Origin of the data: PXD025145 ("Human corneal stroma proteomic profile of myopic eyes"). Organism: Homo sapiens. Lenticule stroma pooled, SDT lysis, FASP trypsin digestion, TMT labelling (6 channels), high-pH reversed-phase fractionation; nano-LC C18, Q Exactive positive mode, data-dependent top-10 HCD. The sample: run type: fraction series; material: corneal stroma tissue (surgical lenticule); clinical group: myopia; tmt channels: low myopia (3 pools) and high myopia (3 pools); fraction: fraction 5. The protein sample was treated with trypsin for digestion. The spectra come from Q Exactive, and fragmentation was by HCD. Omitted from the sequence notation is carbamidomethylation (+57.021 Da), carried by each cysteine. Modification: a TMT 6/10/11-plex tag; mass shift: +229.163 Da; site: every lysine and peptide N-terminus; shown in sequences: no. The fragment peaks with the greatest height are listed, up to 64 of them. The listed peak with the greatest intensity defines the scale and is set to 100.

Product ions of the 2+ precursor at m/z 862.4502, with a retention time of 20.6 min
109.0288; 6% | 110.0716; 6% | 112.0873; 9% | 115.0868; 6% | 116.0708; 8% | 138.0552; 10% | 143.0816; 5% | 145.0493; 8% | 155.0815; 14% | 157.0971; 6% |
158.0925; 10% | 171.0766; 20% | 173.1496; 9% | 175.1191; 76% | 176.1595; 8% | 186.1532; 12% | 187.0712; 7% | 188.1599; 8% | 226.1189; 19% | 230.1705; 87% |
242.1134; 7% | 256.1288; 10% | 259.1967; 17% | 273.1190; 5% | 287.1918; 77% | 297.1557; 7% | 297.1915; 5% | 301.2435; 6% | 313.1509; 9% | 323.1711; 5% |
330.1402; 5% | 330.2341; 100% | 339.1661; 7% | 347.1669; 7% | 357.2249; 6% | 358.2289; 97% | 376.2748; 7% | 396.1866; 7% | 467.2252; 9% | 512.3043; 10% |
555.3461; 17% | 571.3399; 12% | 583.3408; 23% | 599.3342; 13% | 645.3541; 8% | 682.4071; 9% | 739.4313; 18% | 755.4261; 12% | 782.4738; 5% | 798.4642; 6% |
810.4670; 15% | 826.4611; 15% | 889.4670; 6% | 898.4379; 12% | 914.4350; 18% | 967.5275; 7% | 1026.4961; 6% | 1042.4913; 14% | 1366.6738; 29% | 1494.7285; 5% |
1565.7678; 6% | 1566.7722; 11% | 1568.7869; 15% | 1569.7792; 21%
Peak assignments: a2 = 330.2341, b2 = 358.2289, intact tag = 230.1705, b1 = 287.1918, y1 = 175.1191, y16 = 1366.6738, b5 = 583.3408, int. P[Oxidation]G = 171.0766, int. APG = 226.1189, y10 = 914.4350, b7 = 739.4313, a5 = 555.3461, a1 = 259.1967, b8 = 810.4670, int. PG = 155.0815, y12 = 1042.4913, b4 = 512.3043, y1-NH3 = 158.0925, b6 = 682.4071, int. P[Oxidation]GPAGA = 467.2252, R-NH3 immonium = 112.0873, int. GAP[Oxidation] = 242.1134, y3 = 347.1669, int. AP[Oxidation]GP = 339.1661, int. APGA = 297.1557, int. P[Oxidation]GPAG = 396.1866, int. VG = 157.0971, a8 = 782.4738, y3-NH3 = 330.1402, y2-NH3 = 273.1190, int. P[Oxidation]G-CO = 143.0816
First choice: GAPGAVGAP[Oxidation]GPAGATGDR
Match probability: 0.65
Could also be: none close
Precursor neutral mass: 1722.886 Da